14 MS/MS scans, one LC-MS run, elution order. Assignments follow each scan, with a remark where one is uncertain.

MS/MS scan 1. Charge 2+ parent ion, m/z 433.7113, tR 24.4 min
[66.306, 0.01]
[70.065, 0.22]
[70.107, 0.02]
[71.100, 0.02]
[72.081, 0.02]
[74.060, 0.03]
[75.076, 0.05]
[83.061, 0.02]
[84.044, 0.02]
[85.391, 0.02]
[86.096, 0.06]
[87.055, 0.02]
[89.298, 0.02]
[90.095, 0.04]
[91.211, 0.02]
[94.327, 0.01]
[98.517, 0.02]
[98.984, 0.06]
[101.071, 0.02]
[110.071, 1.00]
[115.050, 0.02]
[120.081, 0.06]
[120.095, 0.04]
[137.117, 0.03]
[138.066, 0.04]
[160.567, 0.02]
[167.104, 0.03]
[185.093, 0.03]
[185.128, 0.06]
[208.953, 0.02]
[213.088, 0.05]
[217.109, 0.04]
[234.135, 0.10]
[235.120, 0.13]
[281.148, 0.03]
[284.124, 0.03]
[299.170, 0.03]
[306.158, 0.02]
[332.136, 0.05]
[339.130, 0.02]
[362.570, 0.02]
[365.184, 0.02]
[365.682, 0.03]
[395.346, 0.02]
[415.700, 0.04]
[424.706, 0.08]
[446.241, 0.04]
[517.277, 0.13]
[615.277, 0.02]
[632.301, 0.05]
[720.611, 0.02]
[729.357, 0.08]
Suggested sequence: HPDAFGGR(+10)
ID confidence: very strong
Intensity explained: 70%
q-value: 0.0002
Source protein: Protein PRRC2B (PRRC2B, Q5JSZ5)
Residues the ladder does not order: none
Labelled peaks:
  110.071 immonium H
  70.065 immonium P
  235.120 b2
  517.277 y5
  424.706 p-H2O^2+
  729.357 y7
  185.128 y1
  120.081 immonium F
  632.301 y6
  332.136 b3-H2O
  213.088 internal-PD
  217.109 b2-H2O
  446.241 y4
  299.170 y3
  284.124 internal-PDA
  185.093 internal-PD-CO
  615.277 y6-NH3
  365.184 y7^2+
  87.055 internal-GG-CO
  115.050 internal-GG

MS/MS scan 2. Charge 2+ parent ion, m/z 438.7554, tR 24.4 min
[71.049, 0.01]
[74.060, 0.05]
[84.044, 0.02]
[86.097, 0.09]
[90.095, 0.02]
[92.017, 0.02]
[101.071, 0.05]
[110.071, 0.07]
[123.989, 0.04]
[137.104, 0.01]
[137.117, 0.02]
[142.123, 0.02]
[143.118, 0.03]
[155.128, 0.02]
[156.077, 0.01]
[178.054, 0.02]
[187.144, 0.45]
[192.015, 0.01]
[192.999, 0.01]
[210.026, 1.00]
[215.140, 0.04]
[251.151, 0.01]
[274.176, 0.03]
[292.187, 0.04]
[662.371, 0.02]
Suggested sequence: TIEQIHK(+8)
ID confidence: weak
Labelled peaks:
  187.144 a2
  86.097 immonium L/I
  110.071 immonium H
  101.071 immonium Q
  74.060 a1
  292.187 y2
  215.140 b2
  274.176 y2-H2O
  662.371 y5
  155.128 y1
  84.044 immonium E-H2O
  137.117 y1-H2O

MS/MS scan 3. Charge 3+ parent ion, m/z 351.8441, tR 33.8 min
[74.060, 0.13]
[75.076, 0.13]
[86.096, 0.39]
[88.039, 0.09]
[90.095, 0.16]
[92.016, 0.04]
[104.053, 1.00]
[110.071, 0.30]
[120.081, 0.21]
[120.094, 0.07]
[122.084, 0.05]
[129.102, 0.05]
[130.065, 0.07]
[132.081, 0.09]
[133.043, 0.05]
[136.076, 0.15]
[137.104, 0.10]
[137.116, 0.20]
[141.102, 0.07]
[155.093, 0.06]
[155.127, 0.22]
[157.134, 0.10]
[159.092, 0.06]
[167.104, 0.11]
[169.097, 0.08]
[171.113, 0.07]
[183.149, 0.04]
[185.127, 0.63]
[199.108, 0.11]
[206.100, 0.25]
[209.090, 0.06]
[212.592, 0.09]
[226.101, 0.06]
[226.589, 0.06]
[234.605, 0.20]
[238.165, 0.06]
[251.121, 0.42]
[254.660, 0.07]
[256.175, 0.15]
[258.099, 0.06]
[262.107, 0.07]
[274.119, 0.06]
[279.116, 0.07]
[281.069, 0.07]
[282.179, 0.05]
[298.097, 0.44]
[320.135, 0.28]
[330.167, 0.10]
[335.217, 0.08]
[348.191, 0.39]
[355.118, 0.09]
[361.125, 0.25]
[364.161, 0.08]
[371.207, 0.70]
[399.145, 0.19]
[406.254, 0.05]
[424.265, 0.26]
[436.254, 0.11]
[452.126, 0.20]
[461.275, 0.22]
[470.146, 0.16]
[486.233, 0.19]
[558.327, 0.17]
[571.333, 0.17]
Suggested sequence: C(cam)HTPPLYR(+10)
ID confidence: very strong
Intensity explained: 28%
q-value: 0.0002
Source protein: Large ribosomal subunit protein eL20 (RPL18A, Q02543)
Residues the ladder does not order: C1-H2
Labelled peaks:
  185.127 y1
  298.097 b2
  348.191 y2
  86.096 immonium L/I
  110.071 immonium H
  461.275 y3
  399.145 b3
  558.327 y4
  136.076 immonium Y
  74.060 immonium T
  133.043 a1

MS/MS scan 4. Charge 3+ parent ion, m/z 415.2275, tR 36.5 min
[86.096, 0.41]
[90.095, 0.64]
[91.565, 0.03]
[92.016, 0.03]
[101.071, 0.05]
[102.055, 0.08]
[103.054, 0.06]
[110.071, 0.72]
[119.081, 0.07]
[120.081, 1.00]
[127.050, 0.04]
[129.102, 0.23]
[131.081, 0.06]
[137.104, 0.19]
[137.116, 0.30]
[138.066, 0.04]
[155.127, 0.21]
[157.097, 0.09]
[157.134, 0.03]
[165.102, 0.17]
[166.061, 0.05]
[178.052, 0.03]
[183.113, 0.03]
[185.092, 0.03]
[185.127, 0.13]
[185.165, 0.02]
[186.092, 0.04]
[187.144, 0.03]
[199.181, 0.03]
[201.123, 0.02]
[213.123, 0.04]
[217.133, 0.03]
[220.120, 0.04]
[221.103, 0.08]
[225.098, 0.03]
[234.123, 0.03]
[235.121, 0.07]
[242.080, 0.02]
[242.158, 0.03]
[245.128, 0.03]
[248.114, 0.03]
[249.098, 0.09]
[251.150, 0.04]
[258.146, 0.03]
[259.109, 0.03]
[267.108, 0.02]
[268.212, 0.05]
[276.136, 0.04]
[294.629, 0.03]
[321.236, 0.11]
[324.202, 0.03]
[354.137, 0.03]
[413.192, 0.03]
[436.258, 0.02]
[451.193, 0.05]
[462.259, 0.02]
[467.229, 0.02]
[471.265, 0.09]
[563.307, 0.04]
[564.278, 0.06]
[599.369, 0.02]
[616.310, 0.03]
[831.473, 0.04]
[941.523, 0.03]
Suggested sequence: FQHPSHELLK(+8)
ID confidence: weak
Labelled peaks:
  120.081 immonium F
  110.071 immonium H
  86.096 immonium L/I
  137.116 y1-H2O
  155.127 y1
  157.097 internal-PS-CO
  249.098 internal-HE-H2O
  102.055 immonium E
  235.121 internal-HP
  564.278 internal-PSHEL
  451.193 internal-PSHE
  268.212 y2
  101.071 immonium Q
  276.136 b2
  831.473 y7
  185.092 internal-PS
  324.202 y5^2+
  225.098 internal-SH
  259.109 b2-NH3
  413.192 b3
  267.108 internal-HE
  467.229 internal-SHEL

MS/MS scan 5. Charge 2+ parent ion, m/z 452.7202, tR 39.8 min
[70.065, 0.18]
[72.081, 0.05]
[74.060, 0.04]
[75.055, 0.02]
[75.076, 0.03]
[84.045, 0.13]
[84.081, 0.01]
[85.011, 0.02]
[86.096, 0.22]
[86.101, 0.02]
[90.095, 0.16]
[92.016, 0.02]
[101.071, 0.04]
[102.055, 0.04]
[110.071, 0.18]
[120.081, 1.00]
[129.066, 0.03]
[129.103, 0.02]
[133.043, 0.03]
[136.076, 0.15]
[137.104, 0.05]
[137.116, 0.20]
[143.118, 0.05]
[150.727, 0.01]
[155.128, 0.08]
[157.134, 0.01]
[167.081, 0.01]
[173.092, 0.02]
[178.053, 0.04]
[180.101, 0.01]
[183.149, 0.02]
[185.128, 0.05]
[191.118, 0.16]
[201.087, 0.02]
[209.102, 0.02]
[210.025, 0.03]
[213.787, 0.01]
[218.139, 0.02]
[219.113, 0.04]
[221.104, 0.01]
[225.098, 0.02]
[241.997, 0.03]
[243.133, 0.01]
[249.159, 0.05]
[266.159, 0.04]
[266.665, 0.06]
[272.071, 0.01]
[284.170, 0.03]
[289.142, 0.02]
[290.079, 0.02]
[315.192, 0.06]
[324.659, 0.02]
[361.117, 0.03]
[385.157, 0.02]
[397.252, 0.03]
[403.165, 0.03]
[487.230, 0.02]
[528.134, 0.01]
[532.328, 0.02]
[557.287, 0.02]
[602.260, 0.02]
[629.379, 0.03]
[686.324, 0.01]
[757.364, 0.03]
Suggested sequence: FAEC(cam)LEK(+8)
ID confidence: strong
Intensity explained: 57%
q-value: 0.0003
Source protein: Serine/arginine repetitive matrix protein 1 (SRRM1, Q8IYB3)
Residues the ladder does not order: none
Labelled peaks:
  120.081 immonium F
  86.096 immonium L/I
  137.116 y1-H2O
  191.118 a2
  84.045 immonium E-H2O
  155.128 y1
  102.055 immonium E
  219.113 b2
  266.159 y2-H2O
  361.117 internal-AEC(cam)
  284.170 y2
  403.165 internal-EC(cam)L
  133.043 immonium C(cam)
  757.364 y6
  397.252 y3
  201.087 internal-AE
  385.157 internal-EC(cam)L-H2O
  290.079 internal-EC(cam)
  557.287 y4
  173.092 internal-AE-CO
  272.071 internal-EC(cam)-H2O
  686.324 y5
  243.133 internal-LE

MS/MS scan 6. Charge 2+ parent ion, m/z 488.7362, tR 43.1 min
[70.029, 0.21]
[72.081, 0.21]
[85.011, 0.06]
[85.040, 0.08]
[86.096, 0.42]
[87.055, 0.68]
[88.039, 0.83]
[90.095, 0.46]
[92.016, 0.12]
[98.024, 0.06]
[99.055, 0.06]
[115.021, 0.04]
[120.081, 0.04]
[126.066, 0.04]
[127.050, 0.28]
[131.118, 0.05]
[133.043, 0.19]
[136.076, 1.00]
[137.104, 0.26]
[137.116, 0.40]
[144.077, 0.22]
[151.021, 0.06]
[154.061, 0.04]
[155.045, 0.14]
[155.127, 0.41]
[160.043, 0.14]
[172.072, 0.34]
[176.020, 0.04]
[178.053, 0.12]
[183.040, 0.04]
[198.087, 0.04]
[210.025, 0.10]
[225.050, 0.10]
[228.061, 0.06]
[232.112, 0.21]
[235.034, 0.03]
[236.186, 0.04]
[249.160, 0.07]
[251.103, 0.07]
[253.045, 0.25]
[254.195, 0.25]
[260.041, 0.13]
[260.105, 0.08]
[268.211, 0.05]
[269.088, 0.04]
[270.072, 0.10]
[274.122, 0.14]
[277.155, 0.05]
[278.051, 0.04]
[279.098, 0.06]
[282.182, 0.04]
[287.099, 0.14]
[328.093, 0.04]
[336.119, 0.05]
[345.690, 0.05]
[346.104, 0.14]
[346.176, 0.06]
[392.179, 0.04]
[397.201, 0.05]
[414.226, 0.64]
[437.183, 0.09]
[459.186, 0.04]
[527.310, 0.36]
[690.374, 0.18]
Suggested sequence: NGDYLC(cam)VK(+8)
ID confidence: very strong
Intensity explained: 70%
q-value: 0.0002
Source protein: Eukaryotic translation initiation factor 3 subunit B (EIF3B, P55884)
Residues the ladder does not order: N1-G2
Labelled peaks:
  136.076 immonium Y
  88.039 immonium D
  87.055 a1
  414.226 y3
  86.096 immonium L/I
  155.127 y1
  137.116 y1-H2O
  527.310 y4
  172.072 b2
  254.195 y2
  144.077 a2
  72.081 immonium V
  232.112 internal-C(cam)V-CO
  133.043 immonium C(cam)
  690.374 y5
  274.122 internal-LC(cam)
  155.045 b2-NH3
  287.099 b3
  270.072 b3-NH3
  437.183 internal-YLC(cam)
  260.105 internal-C(cam)V
  251.103 internal-DY-CO
  249.160 internal-YL-CO
  279.098 internal-DY
  397.201 y3-NH3
  336.119 internal-GDY
  277.155 internal-YL
  345.690 y5^2+
  154.061 b2-H2O
  269.088 b3-H2O
  392.179 internal-DYL
  236.186 y2-H2O

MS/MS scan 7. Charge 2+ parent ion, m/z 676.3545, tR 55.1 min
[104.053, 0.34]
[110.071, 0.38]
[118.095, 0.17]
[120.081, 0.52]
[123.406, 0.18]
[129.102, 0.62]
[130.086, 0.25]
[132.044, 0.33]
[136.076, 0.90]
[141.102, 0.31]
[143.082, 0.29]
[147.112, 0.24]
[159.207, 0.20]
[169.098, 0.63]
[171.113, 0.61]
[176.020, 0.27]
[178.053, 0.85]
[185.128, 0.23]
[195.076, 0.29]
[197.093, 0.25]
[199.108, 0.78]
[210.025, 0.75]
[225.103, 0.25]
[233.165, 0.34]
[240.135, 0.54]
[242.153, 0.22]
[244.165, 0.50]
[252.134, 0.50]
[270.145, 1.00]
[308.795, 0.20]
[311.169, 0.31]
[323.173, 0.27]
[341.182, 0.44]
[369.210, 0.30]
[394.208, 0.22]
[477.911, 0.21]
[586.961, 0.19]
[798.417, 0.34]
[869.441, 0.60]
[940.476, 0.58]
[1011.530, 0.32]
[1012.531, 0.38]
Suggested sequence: TPAAAAAMNLASPR(+10)
ID confidence: very strong
Intensity explained: 40%
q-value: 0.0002
Source protein: Serine/arginine repetitive matrix protein 2 (SRRM2, Q9UQ35)
Residues the ladder does not order: T1-P2, M8-A11, S12-P13
Labelled peaks:
  270.145 b3
  199.108 b2
  171.113 a2
  240.135 internal-PAA
  252.134 b3-H2O
  341.182 b4
  1012.531 y10 iso1
  798.417 y7
  104.053 immonium M
  1011.530 y10
  311.169 internal-PAAA
  369.210 y3
  323.173 b4-H2O
  185.128 y1
  242.153 a3
  394.208 b5-H2O

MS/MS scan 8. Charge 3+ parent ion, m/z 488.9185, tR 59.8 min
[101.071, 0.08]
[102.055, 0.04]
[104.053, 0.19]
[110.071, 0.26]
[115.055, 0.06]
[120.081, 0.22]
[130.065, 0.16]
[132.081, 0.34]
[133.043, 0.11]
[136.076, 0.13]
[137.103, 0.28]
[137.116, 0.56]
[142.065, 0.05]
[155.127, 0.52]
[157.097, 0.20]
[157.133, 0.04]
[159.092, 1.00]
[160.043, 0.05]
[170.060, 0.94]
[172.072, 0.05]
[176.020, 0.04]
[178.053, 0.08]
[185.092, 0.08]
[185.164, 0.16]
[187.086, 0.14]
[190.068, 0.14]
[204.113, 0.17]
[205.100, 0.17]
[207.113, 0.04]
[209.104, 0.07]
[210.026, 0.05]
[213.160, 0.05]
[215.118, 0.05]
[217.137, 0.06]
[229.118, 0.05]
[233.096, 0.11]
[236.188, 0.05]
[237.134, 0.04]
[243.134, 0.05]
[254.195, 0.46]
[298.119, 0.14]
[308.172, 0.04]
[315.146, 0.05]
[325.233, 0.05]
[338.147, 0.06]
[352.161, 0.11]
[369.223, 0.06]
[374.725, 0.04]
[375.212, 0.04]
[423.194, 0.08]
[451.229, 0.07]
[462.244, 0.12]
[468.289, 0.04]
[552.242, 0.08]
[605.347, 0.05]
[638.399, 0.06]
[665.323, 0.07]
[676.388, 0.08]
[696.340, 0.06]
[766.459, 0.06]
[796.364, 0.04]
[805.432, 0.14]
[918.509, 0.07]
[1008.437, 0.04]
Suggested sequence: WQTMIEAHVDVK(+8)
ID confidence: very strong
Intensity explained: 45%
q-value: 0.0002
Source protein: Small ribosomal subunit protein eS1 (RPS3A, P61247)
Residues the ladder does not order: W1-Q2, T3-M4
Labelled peaks:
  159.092 immonium W
  137.116 y1-H2O
  155.127 y1
  254.195 y2
  110.071 immonium H
  104.053 immonium M
  298.119 b2-NH3
  805.432 y7
  352.161 internal-HVD
  676.388 y6
  101.071 immonium Q
  918.509 y8
  451.229 internal-IEAH
  369.223 y3
  338.147 internal-EAH
  605.347 y5
  315.146 b2
  308.172 internal-AHV
  468.289 y4
  102.055 immonium E

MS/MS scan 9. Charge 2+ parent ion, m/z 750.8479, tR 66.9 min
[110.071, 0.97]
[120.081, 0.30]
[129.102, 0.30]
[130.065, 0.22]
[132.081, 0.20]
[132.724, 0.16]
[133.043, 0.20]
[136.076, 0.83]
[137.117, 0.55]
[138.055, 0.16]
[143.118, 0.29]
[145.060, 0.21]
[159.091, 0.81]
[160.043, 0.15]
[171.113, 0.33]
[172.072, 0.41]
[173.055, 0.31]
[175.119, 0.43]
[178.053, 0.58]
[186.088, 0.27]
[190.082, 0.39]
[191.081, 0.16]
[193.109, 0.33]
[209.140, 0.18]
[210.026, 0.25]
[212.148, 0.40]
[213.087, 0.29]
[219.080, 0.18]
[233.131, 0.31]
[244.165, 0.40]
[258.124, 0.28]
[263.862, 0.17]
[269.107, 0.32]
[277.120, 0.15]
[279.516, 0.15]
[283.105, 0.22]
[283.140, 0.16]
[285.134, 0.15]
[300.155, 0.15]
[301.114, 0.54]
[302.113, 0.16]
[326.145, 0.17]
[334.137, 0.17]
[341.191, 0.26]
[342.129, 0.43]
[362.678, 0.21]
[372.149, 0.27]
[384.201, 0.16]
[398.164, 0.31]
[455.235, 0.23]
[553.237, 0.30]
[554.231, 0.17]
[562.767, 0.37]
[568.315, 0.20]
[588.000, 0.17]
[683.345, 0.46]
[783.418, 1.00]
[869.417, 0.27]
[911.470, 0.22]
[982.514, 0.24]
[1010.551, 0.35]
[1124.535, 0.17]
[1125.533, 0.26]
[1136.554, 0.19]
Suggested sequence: DGQAM(ox)LWDLNEGK(+8)
ID confidence: very strong
Intensity explained: 25%
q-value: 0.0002
Source protein: Small ribosomal subunit protein RACK1 (RACK1, P63244)
Residues the ladder does not order: D1-G2, G12-K13
Labelled peaks:
  159.091 immonium W
  137.117 y1-H2O
  301.114 b3
  683.345 y6
  212.148 y2
  173.055 b2
  372.149 b4
  869.417 y7
  341.191 y3
  982.514 y8
  455.235 y4
  283.105 b3-H2O
  145.060 a2
  568.315 y5

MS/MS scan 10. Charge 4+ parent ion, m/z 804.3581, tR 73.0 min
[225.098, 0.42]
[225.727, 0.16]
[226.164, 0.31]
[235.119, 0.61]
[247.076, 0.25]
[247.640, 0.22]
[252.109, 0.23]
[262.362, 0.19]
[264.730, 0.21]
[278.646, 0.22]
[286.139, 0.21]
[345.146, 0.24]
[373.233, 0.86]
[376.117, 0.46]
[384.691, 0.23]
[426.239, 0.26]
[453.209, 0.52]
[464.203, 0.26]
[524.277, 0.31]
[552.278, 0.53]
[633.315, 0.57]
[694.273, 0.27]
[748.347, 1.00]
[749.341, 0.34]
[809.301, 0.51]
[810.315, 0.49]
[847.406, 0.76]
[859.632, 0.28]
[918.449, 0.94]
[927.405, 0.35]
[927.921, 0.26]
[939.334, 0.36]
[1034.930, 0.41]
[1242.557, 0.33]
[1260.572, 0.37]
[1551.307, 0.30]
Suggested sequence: HSVEVTNC(cam)FSVPHNESEDEVAVDMEFAK(+8)
ID confidence: strong
Intensity explained: 66%
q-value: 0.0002
Source protein: Eukaryotic translation initiation factor 3 subunit F (EIF3F, O00303)
Residues the ladder does not order: H1-S2, V3-E4, T6-C8, F9-V11, P12-D18, E19-V20, M24-E25, A27-K28
Labelled peaks:
  748.347 y6
  918.449 y8
  373.233 y3
  847.406 y7
  235.119 internal-PH
  633.315 y5
  552.278 b5
  453.209 b4
  376.117 internal-DME
  225.098 b2
  1034.930 b18^2+
  1260.572 b11
  927.405 b8
  1242.557 b11-H2O
  226.164 y2
  464.203 b8^2+
  247.076 internal-DM
  252.109 internal-HN
  286.139 internal-AVD

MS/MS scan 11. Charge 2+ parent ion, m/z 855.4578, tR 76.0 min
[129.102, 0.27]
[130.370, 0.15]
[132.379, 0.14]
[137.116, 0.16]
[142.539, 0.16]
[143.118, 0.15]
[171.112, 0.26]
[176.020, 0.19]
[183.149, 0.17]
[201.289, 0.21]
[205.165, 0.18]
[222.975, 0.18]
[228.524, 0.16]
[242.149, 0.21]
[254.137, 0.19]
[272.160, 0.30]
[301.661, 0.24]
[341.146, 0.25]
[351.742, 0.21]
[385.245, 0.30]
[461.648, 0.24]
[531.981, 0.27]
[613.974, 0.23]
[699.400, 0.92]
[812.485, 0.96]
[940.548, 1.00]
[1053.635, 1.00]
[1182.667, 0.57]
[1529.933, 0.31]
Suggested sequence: VADNQELQLSNLLSR(+10)
ID confidence: very strong
Intensity explained: 59%
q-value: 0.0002
Source protein: Telomerase-binding protein EST1A (SMG6, Q86US8)
Residues the ladder does not order: V1-A2, D3-Q5, S10-L12, S14-R15
Labelled peaks:
  940.548 y8
  1053.635 y9
  812.485 y7
  699.400 y6
  1182.667 y10
  272.160 y2
  385.245 y3
  171.112 b2
  242.149 internal-LQ
  143.118 a2

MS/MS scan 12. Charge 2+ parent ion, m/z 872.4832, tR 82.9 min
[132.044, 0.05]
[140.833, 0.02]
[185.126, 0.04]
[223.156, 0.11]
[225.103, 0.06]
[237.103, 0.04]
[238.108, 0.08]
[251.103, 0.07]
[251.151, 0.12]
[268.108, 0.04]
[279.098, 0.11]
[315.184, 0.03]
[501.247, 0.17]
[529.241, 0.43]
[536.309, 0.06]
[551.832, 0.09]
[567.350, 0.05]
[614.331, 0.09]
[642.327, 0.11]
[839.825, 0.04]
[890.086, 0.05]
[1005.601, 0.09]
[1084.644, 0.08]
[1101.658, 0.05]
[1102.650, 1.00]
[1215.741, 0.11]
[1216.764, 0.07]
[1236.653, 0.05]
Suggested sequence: DYLHLPPEIVPATLR(+10)
ID confidence: strong
Intensity explained: 83%
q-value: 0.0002
Source protein: Small ribosomal subunit protein eS10 (RPS10, P46783)
Residues the ladder does not order: D1-Y2, L3-H4, P7-V10, P11-L14
Labelled peaks:
  1102.650 y10
  529.241 b4
  501.247 a4
  251.151 internal-LH
  1215.741 y11
  223.156 internal-LH-CO
  279.098 b2
  642.327 b5
  1005.601 y9
  614.331 a5
  551.832 y10^2+
  1084.644 y10-H2O
  251.103 a2
  536.309 internal-PPEIV
  567.350 y5
  185.126 y1

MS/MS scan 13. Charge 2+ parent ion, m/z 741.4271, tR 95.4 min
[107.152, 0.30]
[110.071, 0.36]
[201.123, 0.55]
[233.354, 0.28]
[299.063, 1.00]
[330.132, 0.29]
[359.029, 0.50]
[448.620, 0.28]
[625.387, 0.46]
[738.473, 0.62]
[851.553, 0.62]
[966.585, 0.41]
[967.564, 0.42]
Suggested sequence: LSTDVDLIVEVLR(+10)
ID confidence: strong
Intensity explained: 44%
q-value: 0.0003
Source protein: La-related protein 4B (LARP4B, Q92615)
Residues the ladder does not order: L1-S2, T3-V5, V9-R13
Labelled peaks:
  738.473 y6
  851.553 y7
  201.123 b2
  625.387 y5
  966.585 y8

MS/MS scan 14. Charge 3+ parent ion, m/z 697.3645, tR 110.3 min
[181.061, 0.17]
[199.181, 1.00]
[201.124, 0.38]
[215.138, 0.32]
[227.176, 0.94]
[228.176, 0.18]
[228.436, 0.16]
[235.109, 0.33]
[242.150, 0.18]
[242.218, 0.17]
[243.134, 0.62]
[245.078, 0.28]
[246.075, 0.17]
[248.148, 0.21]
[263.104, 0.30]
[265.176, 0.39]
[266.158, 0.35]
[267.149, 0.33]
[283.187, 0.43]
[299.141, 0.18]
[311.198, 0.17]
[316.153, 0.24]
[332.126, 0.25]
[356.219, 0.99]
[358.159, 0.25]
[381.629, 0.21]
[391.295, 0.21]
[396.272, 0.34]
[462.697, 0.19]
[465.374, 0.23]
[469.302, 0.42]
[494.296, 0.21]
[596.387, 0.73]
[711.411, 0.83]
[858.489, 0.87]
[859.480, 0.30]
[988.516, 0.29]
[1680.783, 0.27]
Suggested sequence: LLELLDEGSDFFDSLLQK(+8)
ID confidence: strong
Intensity explained: 74%
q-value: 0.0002
Source protein: Telomerase-binding protein EST1A (SMG6, Q86US8)
Residues the ladder does not order: L5-F11, S14-L15, Q17-K18
Labelled peaks:
  199.181 a2
  356.219 b3
  227.176 b2
  858.489 y7
  711.411 y6
  596.387 y5
  243.134 internal-LE
  283.187 y2
  469.302 b4
  265.176 y2-H2O
  201.124 internal-SL
  266.158 y2-NH3
  396.272 y3
  235.109 internal-DF-CO
  215.138 internal-LE-CO
  263.104 internal-DF
  988.516 y8-NH3
  245.078 internal-DE
  358.159 internal-LDE
  316.153 internal-DSL
  242.150 internal-LQ

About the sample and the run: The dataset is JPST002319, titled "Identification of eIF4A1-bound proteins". Derived from Homo sapiens. The study identifies proteins bound to the translation initiation factor eIF4A1 in HEK293 cells. Lysates from unlabelled naive cells and heavy-labelled cells expressing SBP-tagged eIF4A1 were subjected to streptavidin pulldown and pooled for a single SILAC LC-MS/MS analysis. Experimental condition: strain: HEK293; material: cells; extract: streptavidin pulldown; silac mix: light naive cells vs heavy SBP-tagged eIF4A1-expressing cells. Enzyme used for proteolysis: trypsin. Instrument | Q Exactive.